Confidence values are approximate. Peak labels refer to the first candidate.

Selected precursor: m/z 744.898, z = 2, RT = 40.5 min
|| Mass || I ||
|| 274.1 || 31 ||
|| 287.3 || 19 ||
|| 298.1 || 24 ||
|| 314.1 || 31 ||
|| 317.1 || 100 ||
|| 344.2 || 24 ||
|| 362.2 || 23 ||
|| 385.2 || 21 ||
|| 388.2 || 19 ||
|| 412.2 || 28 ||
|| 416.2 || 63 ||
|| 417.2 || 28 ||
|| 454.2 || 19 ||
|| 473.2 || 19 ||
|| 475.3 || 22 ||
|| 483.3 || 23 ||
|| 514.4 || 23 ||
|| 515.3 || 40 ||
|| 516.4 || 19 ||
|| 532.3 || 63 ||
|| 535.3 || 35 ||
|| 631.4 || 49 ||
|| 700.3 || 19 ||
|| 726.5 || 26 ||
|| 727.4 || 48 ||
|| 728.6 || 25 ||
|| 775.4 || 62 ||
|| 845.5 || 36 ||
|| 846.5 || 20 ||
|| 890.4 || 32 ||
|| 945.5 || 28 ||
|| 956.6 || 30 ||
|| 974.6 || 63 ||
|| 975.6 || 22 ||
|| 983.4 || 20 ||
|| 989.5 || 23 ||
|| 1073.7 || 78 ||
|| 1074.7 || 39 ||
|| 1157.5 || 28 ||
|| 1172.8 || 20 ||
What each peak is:
* 362.2 = y3
* 475.3 = y4
* 532.3 = y5
* 631.4 = y6
* 845.5 = y8
* 974.6 = y9
* 1073.7 = y10
* 1172.8 = y11
* 317.1 = b3
* 416.2 = b4
* 515.3 = b5
* 344.2 = y3-H2O
* 514.4 = y5-H2O
* 726.5 = y7-H2O
* 956.6 = y9-H2O
* 388.2 = a4
* 516.4 = b5 iso1
* 846.5 = y8 iso1
* 975.6 = y9 iso1
* 1074.7 = y10 iso1
Suggested sequence: (+43.01)-SGEVVETIVGLQSK [very likely, 85%]
Modifications: carbamylation on the N-terminus | Bond coverage: 8 of 13 | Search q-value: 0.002 | Precursor neutral mass: 1487.781 Da | Residues the ladder does not order: S1-E3, T7-I8, Q12-K14

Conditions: Sample conditions: organism: enrichment culture (Acetobacterium wieringae and Comamonas sp.); material: cells; medium: H2/bicarbonate minimal medium; treatment: no isoprene; time: 10 days. The peptides result from digestion with trypsin. Instrument: Orbitrap Fusion Lumos, HCD. Fragment tolerance: 0.5 m/z.